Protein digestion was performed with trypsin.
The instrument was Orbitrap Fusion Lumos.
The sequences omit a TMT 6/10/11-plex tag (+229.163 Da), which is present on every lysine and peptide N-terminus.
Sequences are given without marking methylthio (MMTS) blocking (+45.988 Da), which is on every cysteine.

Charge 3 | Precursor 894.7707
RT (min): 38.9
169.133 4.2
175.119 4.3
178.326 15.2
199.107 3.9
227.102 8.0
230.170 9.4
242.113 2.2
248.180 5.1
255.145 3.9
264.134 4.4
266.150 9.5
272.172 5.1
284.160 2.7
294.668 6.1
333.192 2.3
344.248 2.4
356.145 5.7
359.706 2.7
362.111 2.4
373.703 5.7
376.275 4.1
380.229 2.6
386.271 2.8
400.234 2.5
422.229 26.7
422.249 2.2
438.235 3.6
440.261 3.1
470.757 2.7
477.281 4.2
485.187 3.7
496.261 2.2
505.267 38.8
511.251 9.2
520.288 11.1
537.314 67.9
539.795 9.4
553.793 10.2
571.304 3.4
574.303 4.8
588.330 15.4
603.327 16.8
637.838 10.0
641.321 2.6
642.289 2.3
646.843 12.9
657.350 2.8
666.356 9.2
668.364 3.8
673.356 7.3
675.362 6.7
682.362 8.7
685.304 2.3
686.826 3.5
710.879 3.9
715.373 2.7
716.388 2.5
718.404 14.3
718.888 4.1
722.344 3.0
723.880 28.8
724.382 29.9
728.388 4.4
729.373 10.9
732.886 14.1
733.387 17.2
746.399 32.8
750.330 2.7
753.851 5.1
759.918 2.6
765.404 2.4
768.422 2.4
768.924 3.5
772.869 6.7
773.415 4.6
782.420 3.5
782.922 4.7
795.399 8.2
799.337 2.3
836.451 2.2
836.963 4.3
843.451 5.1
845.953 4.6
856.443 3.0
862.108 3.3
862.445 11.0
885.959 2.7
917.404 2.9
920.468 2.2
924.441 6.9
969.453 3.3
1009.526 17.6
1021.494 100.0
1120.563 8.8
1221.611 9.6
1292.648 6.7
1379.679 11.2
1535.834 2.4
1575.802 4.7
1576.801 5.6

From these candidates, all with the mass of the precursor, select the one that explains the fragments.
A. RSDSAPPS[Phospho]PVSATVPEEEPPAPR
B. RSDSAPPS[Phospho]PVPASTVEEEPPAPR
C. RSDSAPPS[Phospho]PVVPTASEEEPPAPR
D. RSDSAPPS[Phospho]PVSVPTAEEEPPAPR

A - RSDSAPPS[Phospho]PVSATVPEEEPPAPR. Count the b and y ions that match: 23 for A, 18 for B, 18 for C and 19 for D.

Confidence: very strong
Fragment matches:
175.119	y1
199.107	int(PE-28)
227.102	int(PE)
230.170	cleaved tag
255.145	y2-17
266.150	int(APP)
272.172	y2
284.160	int(PVS)
294.668	b3^2
356.145	int(PEE)
362.111	int(PPS[Phospho])
373.703	b5^2
386.271	b1
422.229	b6^2
422.249	y4-18
440.261	y4
470.757	b7^2
485.187	int(PEEE)
505.267	b8-98^2
511.251	y9^2
520.288	y5-17
537.314	y5
553.793	b9-98^2
571.304	b3-17
588.330	b3
603.327	b10-98^2
646.843	b11-98^2
657.350	b4-18
666.356	y6
675.362	b4
682.362	b12-98^2
686.826	b11-18^2
718.404	a5
722.344	b12-18^2
728.388	b5-18
729.373	b5-17
732.886	b13-98^2
733.387	b13-98^2 isotope
746.399	b5
772.869	b13-18^2
782.420	b14-98^2
782.922	b14-98^2 isotope
795.399	y7
843.451	b6
862.108	p-98^3
924.441	y8
1009.526	b8-98
1021.494	y9
1120.563	y10
1221.611	y11
1292.648	y12
1379.679	y13
1575.802	y15
1576.801	y15 isotope